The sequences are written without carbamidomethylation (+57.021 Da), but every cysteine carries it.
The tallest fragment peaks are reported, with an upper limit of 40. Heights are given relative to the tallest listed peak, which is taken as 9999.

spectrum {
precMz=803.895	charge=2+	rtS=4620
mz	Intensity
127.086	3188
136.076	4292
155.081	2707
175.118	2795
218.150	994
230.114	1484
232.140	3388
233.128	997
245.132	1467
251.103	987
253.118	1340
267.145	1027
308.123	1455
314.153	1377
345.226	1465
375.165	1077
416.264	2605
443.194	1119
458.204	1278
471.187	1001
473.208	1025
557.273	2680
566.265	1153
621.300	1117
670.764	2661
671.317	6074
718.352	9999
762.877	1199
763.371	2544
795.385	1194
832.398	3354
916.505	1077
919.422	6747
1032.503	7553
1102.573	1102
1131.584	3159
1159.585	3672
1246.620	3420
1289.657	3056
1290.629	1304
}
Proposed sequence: GPYGTVLSNPPYGER
Estimated probability: 0.99
Other candidates: -
Elemental formula: C72H107N19O23 | Monoisotopic mass: 1605.7787 Da | Matched intensity: 58% | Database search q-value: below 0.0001 | Measured neutral mass: 1605.775 Da
Labelled peaks:
175.118,y(1)
621.300,y(5)
718.352,y(6)
832.398,y(7)
919.422,y(8)
1032.503,y(9)
1131.584,y(10)
1289.657,y(12)
155.081,b(2)
375.165,b(4)
1246.620,b(12)
458.204,b(5)-H2O
557.273,b(6)-H2O
127.086,a(2)
795.385,parent-NH3²⁺
136.076,imm. Y
Further peaks fit a co-eluting peptide: AGTMSGGEQQMLAIGR, 2+, precursor 803.88. Ions: b(3) 230.114, y(2) 232.140, y(3) 345.226, y(4) 416.264, y(8) 916.505, y(10) 1102.573, y(11) 1159.585

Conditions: The study covers Escherichia coli and Bacillus subtilis subsp. subtilis 6051-HGW. Experimental condition: strain: K12; material: cells; medium: M9 minimal medium with glucose; treatment: glucose-2-13C labeling; dose: 0% 13C2 glucose (natural abundance). The enzyme used for digestion was trypsin. Which instrument and fragmentation? Q Exactive Plus and HCD.